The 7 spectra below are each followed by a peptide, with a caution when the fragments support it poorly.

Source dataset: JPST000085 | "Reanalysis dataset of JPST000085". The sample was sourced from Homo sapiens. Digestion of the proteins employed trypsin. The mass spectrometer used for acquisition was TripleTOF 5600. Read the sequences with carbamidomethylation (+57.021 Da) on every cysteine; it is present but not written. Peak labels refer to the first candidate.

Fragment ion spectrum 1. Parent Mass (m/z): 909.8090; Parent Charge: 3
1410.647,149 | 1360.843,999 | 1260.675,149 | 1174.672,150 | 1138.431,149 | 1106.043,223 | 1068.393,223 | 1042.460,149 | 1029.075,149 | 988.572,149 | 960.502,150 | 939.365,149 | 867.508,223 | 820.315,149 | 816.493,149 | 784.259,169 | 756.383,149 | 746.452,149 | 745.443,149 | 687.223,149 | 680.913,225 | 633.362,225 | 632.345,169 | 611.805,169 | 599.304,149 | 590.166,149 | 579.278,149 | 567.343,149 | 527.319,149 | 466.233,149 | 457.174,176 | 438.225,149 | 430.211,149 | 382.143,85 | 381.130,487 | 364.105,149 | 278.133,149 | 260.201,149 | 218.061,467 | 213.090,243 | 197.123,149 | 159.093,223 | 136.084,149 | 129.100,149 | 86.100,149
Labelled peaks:
y2 +LK: 260.201
y14: 1360.843
y14++: 680.913
b2 +CG: 218.061
b3 +Y: 381.130
b9: 939.365
b10 +E: 1068.393
immonium L/I: 86.100
First choice: CGYTGEDGVEISVPVAGAVHLATAILK
Probability correct: 0.60
Measured neutral mass: 2726.405 Da

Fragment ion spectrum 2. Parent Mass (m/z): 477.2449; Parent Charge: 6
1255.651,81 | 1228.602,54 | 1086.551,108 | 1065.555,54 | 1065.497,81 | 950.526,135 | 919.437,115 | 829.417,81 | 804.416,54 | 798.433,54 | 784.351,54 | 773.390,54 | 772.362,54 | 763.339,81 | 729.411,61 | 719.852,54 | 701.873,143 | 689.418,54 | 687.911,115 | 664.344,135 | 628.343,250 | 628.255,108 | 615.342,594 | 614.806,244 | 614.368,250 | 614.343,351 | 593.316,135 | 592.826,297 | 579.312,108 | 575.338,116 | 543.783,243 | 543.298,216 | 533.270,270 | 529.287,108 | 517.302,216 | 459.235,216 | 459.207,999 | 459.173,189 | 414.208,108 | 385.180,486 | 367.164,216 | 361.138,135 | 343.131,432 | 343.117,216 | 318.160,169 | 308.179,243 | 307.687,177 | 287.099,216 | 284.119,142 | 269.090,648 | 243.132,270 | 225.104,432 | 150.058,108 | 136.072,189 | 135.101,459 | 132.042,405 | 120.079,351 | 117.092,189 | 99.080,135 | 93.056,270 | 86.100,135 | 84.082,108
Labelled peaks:
y4: 575.338
y7 +DFL: 950.526
y8 +D: 1065.555
y8++: 533.270
y9 +Y: 1228.602
y9++: 614.806
y10++ +V: 664.344
b2 +LE: 243.132
b6: 729.411
b11++: 592.826
b12 +A: 1255.651
b12++: 628.343
b13++ +F: 701.873
y11-H2O++: 719.852
y13-NH3++: 829.417
immonium K-NH3: 84.082
immonium L/I: 86.100
immonium F: 120.079
First choice: LELVHHGPMAVAFEVYDDFLHYKK
Probability correct: 0.90
Bond coverage: 10 of 23 | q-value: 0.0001 | Measured neutral mass: 2857.426 Da

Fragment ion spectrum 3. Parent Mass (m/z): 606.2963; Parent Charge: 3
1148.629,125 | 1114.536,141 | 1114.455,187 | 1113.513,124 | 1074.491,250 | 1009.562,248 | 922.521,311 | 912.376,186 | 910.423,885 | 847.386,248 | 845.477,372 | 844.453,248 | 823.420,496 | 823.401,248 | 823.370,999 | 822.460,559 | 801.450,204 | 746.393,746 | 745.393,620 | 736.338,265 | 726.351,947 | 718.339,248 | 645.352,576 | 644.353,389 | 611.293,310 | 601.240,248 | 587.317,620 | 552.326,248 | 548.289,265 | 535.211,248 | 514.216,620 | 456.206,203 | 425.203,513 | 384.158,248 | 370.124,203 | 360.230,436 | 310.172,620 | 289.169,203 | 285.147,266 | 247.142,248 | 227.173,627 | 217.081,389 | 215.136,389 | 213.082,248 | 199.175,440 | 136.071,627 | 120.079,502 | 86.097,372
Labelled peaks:
y2 +YK: 310.172
y3 +D: 425.203
y5 +VS: 611.293
y7 +PD: 823.370
y8 +S: 910.423
b2 +LL: 227.173
b5-H2O: 552.326
a2: 199.175
immonium L/I: 86.097
immonium Y: 136.071
First choice: LLELTSSYSPDVSDYK
Probability correct: 0.90
Bond coverage: 6 of 15 | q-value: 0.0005 | Measured neutral mass: 1815.867 Da

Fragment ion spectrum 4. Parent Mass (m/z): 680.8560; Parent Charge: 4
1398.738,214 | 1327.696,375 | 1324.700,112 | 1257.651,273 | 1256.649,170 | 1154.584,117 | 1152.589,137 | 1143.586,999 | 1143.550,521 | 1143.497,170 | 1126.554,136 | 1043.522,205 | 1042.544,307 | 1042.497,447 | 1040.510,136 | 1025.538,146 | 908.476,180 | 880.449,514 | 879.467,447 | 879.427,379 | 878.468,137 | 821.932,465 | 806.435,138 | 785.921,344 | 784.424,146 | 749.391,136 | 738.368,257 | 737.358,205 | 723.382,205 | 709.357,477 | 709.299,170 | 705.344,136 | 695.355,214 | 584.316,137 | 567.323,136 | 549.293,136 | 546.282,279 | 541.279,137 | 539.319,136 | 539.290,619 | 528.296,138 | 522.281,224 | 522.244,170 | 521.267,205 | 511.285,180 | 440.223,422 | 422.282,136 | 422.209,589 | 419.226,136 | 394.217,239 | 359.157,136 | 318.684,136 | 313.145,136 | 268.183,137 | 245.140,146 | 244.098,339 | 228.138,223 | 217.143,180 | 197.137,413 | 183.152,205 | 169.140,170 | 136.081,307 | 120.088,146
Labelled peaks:
y4: 546.282
y5 +Y: 709.357
y7 +GL: 879.467
y7++: 440.223
y8 +Y: 1042.497
y9 +T: 1143.550
y10 +L: 1256.649
y11 +A: 1327.696
y12 +A: 1398.738
y14++ +TA: 785.921
b2 +EN: 244.098
b5 +PVV: 539.290
b8 +PIG: 806.435
y9-NH3: 1126.554
b4-H2O: 422.209
b5-H2O: 521.267
a3: 313.145
internal-PIGCL: 541.279
First choice: ENPVVPIGCLATAAALTYGLYSFHR
Probability correct: 0.90
Bond coverage: 12 of 24 | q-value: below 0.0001 | Measured neutral mass: 2719.395 Da

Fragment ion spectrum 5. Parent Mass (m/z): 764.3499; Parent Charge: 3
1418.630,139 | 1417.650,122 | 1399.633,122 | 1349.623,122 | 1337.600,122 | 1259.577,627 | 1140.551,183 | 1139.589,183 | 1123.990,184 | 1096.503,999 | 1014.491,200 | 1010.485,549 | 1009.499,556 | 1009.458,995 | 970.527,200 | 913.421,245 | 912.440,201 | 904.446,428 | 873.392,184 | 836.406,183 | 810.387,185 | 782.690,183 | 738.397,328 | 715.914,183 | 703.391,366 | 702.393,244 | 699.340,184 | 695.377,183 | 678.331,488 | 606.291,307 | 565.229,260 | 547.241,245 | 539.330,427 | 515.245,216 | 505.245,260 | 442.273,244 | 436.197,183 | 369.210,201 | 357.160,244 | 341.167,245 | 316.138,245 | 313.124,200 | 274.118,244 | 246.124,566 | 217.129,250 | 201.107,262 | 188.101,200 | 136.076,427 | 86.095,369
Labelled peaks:
y3 +TCR: 436.197
y4 +E: 565.229
y5 +L: 678.331
y7 +FS: 912.440
y8 +P: 1009.458
y8++: 505.245
y9 +S: 1096.503
y10 +Y: 1259.577
y12 +GT: 1417.650
b2 +CL: 274.118
y12-H2O: 1399.633
b3-H2O: 357.160
b9-H2O: 913.421
a2: 246.124
immonium L/I: 86.095
immonium Y: 136.076
First choice: CLTQSGINGTYSPFSLETCR
Probability correct: 0.90
Bond coverage: 9 of 19 | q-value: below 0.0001 | Measured neutral mass: 2290.028 Da

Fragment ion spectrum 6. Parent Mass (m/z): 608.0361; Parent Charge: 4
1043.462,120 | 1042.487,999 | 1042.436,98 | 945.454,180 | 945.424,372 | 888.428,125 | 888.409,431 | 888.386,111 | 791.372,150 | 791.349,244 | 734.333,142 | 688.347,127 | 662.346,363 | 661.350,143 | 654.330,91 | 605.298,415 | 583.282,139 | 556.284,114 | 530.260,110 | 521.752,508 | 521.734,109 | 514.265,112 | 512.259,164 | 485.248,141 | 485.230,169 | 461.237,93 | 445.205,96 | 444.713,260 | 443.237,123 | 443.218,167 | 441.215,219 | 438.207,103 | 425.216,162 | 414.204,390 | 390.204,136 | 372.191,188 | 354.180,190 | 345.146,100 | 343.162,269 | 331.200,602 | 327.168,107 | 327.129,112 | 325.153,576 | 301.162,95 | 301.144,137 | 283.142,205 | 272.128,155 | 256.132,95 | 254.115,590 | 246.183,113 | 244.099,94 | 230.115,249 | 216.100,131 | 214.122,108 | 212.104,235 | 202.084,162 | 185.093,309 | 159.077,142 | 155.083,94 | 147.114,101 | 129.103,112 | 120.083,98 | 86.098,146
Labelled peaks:
y1 +K: 147.114
y4 +GGE: 390.204
y5 +A: 461.237
y7 +GS: 605.298
y8 +E: 734.333
y9 +G: 791.349
y10 +P: 888.409
y10++: 444.713
y11 +G: 945.424
y12 +P: 1042.487
y12++: 521.752
b2 +(ac)-AA: 185.093
b3 +S: 272.128
b4 +A: 343.162
b5 +A: 414.204
b6 +A: 485.230
b7 +A: 556.284
y1-H2O: 129.103
y4-H2O: 372.191
y5-H2O: 443.218
y6-H2O: 530.260
b3-H2O: 254.115
b4-H2O: 325.153
internal-PG: 155.083
internal-AS: 159.077
internal-GPG: 212.104
internal-AAA: 214.122
internal-ASG: 216.100
internal-ASA: 230.115
First choice: (ac)-AASAAAASAAAASAASGSPGPGEGSAGGEK
Probability correct: 0.90
Bond coverage: 15 of 29 | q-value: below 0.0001 | Measured neutral mass: 2428.115 Da

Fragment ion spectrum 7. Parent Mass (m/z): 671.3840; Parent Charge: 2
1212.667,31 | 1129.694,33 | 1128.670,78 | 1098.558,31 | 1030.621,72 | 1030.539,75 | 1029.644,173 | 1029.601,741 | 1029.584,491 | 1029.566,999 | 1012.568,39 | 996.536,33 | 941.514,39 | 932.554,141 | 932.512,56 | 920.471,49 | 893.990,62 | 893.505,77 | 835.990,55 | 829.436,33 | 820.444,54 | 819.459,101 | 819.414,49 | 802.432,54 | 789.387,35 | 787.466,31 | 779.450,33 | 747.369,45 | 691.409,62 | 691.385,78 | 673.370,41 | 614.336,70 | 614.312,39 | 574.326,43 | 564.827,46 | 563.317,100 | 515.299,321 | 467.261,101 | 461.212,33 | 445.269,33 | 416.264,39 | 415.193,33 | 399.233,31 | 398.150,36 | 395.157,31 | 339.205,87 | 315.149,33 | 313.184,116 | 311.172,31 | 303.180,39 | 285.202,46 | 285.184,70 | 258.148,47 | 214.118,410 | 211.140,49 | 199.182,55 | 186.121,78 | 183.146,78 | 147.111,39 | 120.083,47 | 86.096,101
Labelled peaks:
y2 +QR: 303.180
y3 +L: 416.264
y5 +QF: 691.385
y6 +Q: 819.459
y8 +PL: 1029.584
y8++: 515.299
y9 +V: 1128.670
y9++: 564.827
b3 +GGV: 214.118
b4 +V: 313.184
b8: 779.450
y3-NH3: 399.233
y6-NH3: 802.432
y8-NH3: 1012.568
a3: 186.121
internal-PLQ: 339.205
internal-PLQQ: 467.261
internal-PLQQF: 614.336
immonium L/I: 86.096
immonium F: 120.083
First choice: GGVVPLQQFLQR
Probability correct: 0.99
Bond coverage: 7 of 11 | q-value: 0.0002 | Measured neutral mass: 1340.753 Da